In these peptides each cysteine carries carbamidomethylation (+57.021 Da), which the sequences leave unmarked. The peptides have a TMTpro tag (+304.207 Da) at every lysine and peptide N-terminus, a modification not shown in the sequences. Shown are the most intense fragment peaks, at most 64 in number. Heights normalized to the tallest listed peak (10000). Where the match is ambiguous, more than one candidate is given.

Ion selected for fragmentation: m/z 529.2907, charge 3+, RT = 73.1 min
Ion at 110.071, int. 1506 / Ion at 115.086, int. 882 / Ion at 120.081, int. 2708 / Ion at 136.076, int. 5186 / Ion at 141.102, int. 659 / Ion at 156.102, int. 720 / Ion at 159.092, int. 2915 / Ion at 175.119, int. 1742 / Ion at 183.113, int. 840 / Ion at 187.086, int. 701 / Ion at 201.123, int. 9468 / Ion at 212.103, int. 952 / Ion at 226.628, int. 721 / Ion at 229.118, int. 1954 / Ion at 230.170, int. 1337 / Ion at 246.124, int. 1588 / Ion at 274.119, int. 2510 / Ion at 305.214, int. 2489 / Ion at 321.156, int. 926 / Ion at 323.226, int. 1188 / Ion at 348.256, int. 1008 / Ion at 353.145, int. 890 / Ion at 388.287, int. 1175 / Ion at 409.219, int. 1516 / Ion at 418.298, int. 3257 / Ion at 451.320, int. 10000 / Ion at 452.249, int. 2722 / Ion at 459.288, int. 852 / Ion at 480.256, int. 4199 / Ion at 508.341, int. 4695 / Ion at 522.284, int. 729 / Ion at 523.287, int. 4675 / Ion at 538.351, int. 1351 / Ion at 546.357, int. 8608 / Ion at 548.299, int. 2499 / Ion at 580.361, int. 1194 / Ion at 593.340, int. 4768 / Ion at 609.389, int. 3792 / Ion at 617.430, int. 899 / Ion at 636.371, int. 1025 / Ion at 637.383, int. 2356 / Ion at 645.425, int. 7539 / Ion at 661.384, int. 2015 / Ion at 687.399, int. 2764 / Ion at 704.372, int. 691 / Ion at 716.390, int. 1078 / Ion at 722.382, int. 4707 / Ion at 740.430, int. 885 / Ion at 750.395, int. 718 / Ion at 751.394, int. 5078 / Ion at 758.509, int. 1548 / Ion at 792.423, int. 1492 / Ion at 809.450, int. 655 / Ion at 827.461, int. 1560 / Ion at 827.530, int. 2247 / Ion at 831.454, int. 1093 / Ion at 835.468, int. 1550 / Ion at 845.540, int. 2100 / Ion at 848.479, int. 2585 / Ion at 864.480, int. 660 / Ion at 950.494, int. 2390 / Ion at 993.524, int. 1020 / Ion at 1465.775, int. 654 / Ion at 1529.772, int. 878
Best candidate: M(+15.99)ALDIEIAAYR, 0.99
PTMs: oxidation on M1
Mass error: -0.2 ppm
Explained intensity: 33%
Assignments: {"175.119": "y1", "409.219": "y3", "480.256": "y4", "593.340": "y5", "722.382": "y6", "835.468": "y7", "950.494": "y8", "452.249": "b1", "523.287": "b2", "636.371": "b3", "751.394": "b4", "864.480": "b5", "993.524": "b6", "321.156": "y2-NH3", "704.372": "y6-H2O", "459.288": "b2-CH4SO", "687.399": "b4-CH4SO", "136.076": "immonium Y", "305.214": "tag ion"}

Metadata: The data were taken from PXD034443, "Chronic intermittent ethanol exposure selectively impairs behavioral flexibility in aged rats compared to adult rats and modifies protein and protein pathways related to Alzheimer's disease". The sample was prepared from Rattus norvegicus. Sample conditions: material: hippocampus; time: young adult (8 weeks old at start); tmt mix: ethanol gavage and water gavage rats; fraction: 22. The peptides result from digestion with trypsin. The measurements were made on Q Exactive HF.